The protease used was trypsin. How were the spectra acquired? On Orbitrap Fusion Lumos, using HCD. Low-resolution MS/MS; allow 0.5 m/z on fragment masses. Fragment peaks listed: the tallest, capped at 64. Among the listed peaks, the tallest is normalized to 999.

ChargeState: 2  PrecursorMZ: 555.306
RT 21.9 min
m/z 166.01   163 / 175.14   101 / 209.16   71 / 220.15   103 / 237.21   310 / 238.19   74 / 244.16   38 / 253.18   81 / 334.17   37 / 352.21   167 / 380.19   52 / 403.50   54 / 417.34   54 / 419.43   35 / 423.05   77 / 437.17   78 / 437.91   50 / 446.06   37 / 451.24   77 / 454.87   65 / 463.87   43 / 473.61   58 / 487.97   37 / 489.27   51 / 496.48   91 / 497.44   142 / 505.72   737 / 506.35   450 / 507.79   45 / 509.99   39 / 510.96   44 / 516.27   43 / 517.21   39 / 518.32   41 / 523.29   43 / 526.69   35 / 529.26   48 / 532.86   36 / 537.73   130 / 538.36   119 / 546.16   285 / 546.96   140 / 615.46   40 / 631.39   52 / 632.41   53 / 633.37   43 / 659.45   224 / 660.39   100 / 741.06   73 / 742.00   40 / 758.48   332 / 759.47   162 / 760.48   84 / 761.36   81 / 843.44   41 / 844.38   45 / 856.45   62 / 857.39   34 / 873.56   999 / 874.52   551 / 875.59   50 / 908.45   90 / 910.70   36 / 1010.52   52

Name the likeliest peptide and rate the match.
{"VHDVLENKR": "99%"}

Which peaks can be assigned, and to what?
175.14 y(1), 209.16 a(2), 220.15 b(2)-NH3, 237.21 b(2), 334.17 b(3)-H2O, 352.21 b(3), 417.34 y(3), 451.24 b(4), 505.72 y(8)(2+), 529.26 y(4)-NH3, 659.45 y(5), 660.39 y(5) iso1, 758.48 y(6), 759.47 y(6) iso1, 856.45 y(7)-NH3, 857.39 y(7)-NH3 iso1, 873.56 y(7), 874.52 y(7) iso1, 1010.52 y(8)

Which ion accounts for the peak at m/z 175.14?
It is y(1) at m/z 175.14: the last residue (R), charge 1+.

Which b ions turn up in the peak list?
b2, b3 and b4.

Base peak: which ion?
The ion at m/z 873.56 is y(7), corresponding to the last 7 residues (DVLENKR), charge 1+.